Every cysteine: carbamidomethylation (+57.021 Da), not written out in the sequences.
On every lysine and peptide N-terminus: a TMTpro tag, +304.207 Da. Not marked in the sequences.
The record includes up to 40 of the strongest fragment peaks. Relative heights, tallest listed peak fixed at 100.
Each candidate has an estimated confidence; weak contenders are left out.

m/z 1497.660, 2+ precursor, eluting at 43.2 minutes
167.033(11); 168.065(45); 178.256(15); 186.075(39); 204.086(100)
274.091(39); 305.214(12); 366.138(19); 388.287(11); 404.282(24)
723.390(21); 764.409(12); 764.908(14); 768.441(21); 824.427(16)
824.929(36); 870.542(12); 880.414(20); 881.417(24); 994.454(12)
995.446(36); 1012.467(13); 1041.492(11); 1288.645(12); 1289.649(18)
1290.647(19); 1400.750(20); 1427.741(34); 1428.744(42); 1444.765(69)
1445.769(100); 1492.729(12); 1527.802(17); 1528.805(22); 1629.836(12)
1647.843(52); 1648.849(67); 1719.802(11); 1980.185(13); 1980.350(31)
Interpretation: VCSNDN(HexNAc3Hex4NeuAc1)K as its M+1 isotope
Probability: 0.90
Other candidates: nothing close
Modifications: an N-glycan of composition HexNAc3Hex4NeuAc1 on N6 | Chemical formula: C106[13C]14H199N17[15N]4O63S | Backbone bonds with an ion: 3 of 6 | From protein: SPARC (SPARC, P09486) | Position in protein: 111-117 | Residues whose order the peaks leave open: C2-D5
Ion assignments:
- 1041.492: y(6)
- 404.282: b(1)
- 880.414: b(5)
- 994.454: b(6)
- 168.065: HexNAc-2H2O
- 186.075: HexNAc-H2O
- 204.086: HexNAc
- 274.091: NeuAc-H2O
- 366.138: HexHexNAc
- 824.427: Y1 2+
- 1444.765: Y0
- 1647.843: Y1
- 305.214: whole tag
- 824.929: Y1 2+ iso1
- 881.417: b(5) iso1
- 1445.769: Y0 iso1
- 1648.849: Y1 iso1

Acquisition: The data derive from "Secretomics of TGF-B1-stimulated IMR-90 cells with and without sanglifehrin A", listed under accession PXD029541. Sample organism: Homo sapiens. Recorded for this sample: strain: IMR-90; material: lung fibroblast culture supernatant (secretome); method: TMT multiplexed, Orbitrap Fusion Lumos; extract: tryptic peptides. Proteolysis was carried out with trypsin.